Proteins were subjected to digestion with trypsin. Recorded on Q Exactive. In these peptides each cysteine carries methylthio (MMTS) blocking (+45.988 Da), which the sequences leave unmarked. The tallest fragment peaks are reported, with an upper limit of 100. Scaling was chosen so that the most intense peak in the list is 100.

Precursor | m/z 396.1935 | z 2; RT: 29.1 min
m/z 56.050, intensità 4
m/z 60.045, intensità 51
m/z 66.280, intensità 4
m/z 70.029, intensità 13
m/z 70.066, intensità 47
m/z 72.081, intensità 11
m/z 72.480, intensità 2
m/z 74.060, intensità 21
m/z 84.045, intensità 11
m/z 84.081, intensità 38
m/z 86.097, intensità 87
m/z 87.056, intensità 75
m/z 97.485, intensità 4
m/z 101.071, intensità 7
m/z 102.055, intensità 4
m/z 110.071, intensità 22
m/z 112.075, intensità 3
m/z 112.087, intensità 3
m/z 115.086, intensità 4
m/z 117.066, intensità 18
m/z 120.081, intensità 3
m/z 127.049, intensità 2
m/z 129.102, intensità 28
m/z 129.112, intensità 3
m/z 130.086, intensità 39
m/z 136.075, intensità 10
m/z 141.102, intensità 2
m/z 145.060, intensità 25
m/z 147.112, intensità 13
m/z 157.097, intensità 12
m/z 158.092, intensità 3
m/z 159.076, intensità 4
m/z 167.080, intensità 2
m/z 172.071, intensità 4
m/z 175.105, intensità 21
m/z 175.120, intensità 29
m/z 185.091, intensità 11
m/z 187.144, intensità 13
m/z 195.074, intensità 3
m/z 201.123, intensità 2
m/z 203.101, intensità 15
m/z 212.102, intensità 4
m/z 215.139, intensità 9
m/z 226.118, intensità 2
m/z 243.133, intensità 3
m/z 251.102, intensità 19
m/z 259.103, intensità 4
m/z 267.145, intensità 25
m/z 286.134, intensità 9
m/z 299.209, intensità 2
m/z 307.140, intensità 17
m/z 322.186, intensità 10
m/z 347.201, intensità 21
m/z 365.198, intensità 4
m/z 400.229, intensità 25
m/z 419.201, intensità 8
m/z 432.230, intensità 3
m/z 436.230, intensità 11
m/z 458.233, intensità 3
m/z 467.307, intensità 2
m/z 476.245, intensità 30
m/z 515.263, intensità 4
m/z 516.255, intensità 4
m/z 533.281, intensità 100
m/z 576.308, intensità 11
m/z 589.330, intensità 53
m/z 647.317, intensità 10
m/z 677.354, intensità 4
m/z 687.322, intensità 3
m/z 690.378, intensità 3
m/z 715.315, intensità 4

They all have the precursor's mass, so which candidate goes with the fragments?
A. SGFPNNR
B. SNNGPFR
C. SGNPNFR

Answer: C, SGNPNFR.

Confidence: confident
Interpreted peaks: 60.045 a(1)+, 70.066 imm. P, 87.056 imm. N, 112.087 imm. R-NH3, 117.066 a(2)+, 120.081 imm. F, 127.049 b(2)-H2O+, 129.112 imm. R, 145.060 b(2)+, 158.092 y(1)-NH3+, 175.120 y(1)+, 259.103 b(3)+, 267.145 y(4)++, 322.186 y(2)+, 419.201 y(3)-NH3+, 436.230 y(3)+, 516.255 y(4)-NH3+, 533.281 y(4)+, 647.317 y(5)+, 687.322 y(6)-NH3+